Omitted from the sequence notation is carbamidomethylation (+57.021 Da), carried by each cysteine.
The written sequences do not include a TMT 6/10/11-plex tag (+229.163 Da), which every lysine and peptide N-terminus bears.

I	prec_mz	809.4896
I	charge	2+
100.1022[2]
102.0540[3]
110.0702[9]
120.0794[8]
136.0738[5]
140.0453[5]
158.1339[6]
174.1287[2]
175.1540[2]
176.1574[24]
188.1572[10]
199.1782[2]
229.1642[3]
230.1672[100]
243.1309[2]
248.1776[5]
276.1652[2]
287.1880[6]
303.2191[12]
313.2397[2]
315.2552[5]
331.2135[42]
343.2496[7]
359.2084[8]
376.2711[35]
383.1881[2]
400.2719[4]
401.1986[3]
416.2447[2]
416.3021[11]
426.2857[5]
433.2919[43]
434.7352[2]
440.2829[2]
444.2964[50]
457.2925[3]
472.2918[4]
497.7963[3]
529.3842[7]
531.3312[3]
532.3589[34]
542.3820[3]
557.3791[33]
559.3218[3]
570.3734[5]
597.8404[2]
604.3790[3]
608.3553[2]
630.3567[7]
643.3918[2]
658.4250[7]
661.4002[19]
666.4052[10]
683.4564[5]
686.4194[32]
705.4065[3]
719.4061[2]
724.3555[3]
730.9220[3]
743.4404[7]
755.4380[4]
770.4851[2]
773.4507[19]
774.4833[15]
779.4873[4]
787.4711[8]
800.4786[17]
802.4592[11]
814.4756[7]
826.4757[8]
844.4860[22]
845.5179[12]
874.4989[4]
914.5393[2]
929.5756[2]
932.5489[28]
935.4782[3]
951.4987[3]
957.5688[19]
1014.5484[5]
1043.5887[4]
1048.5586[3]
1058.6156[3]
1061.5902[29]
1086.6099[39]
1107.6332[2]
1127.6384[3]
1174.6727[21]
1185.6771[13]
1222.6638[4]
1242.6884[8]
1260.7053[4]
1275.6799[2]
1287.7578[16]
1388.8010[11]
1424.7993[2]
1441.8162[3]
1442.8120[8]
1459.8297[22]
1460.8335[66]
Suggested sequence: TLIESALEVGK 0.99
Explained intensity: 66%
Bonds covered: 10 of 10
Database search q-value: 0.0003
Order not shown by the fragments: none
Identified fragments: 102.0540 immonium E | 230.1672 cleaved tag | 243.1309 int. IE | 303.2191 a1 | 331.2135 b1 | 376.2711 y1 | 401.1986 int. IESA | 416.3021 a2 | 426.2857 b2-H2O | 433.2919 y2 | 444.2964 b2 | 529.3842 a3 | 532.3589 y3 | 557.3791 b3 | 643.3918 y4-H2O | 658.4250 a4 | 661.4002 y4 | 686.4194 b4 | 755.4380 b5-H2O | 773.4507 b5 | 774.4833 y5 | 800.4786 p-H2O++ | 826.4757 b6-H2O | 844.4860 b6 | 845.5179 y6 | 914.5393 y7-H2O | 929.5756 a7 | 932.5489 y7 | 957.5688 b7 | 1043.5887 y8-H2O | 1058.6156 a8 | 1061.5902 y8 | 1086.6099 b8 | 1174.6727 y9 | 1185.6771 b9 | 1242.6884 b10 | 1287.7578 y10

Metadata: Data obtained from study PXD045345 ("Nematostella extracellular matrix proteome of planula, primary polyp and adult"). The sample comes from Nematostella vectensis. Experimental condition: material: decellularized mesoglea (extracellular matrix). Proteins were digested with trypsin. The mass spectrometer used for acquisition was Q Exactive.